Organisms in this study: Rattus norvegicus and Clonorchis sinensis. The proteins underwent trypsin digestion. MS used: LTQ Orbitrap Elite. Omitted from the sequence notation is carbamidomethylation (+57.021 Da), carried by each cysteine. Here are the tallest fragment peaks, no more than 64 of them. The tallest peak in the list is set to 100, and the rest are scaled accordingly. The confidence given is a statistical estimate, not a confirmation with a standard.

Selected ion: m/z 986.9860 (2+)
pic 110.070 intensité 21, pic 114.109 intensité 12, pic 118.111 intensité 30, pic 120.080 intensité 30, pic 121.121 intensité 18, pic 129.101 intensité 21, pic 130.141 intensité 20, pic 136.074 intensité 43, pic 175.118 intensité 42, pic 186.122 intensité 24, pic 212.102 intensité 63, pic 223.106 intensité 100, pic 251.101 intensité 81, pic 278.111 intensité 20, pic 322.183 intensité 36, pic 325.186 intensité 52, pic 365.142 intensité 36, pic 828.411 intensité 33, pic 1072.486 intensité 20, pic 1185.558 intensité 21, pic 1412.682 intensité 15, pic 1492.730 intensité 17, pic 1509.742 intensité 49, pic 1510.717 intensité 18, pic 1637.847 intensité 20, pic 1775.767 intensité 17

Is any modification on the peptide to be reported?
Nope.

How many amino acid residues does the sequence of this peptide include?
Number of residues: 16.

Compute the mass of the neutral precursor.
Computed: 1971.957 Da. Method: (m/z − 1.00728) × 2.

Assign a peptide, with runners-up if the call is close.
SYNVPNLIEDITYEFR, 99%

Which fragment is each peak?
120.080: immonium F
136.074: immonium Y
175.118: y1
212.102: internal-PN
223.106: a2
251.101: b2
278.111: internal-YN
322.183: y2
325.186: internal-PNL
365.142: b3
828.411: y6
1072.486: y8
1185.558: y9
1412.682: y11
1492.730: y12-17
1509.742: y12

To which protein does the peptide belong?
non-specific serine/threonine protein kinase (CLF_103301, G7Y9I6, Clonorchis sinensis), residues 2692 to 2707 (not unique: other genes encoding it, 1).

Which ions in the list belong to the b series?
b2 and b3.